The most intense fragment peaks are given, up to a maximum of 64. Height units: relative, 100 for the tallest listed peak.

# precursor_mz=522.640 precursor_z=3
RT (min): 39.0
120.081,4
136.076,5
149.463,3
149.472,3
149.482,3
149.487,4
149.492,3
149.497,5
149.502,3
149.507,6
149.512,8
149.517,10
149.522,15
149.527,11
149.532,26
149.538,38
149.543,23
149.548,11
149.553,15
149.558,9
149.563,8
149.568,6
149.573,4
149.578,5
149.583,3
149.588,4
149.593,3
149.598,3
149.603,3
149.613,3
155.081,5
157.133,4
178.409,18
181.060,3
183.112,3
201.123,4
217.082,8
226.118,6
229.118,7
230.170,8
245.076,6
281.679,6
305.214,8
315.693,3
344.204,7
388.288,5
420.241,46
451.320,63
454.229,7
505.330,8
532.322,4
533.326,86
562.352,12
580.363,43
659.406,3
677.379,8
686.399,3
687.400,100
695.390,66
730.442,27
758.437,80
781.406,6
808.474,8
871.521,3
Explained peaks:
mz,ion
155.081,internal-PG
201.123,internal-LD-CO
217.082,internal-DE-CO
226.118,internal-PGA
229.118,internal-LD
245.076,internal-DE
281.679,y2-H2O^2
305.214,cleaved tag
420.241,b1
451.320,y1
454.229,internal-PGALD
505.330,a2
533.326,b2
562.352,y2-H2O
580.363,y2
659.406,a4
677.379,y3-H2O
687.400,b4
695.390,y3
730.442,a5
758.437,b5
808.474,y4
871.521,b6
Candidate sequences:
* [+304.2071]-DLPGALDEK[+304.2071]: high, 99%
Matched intensity: 66%
Neutral mass: 1564.898 Da
Order not shown by the fragments: P3-G4

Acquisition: The specimen is from Homo sapiens. The protease used was trypsin. Peptides were fragmented with HCD and the spectra were recorded on Orbitrap Fusion Lumos.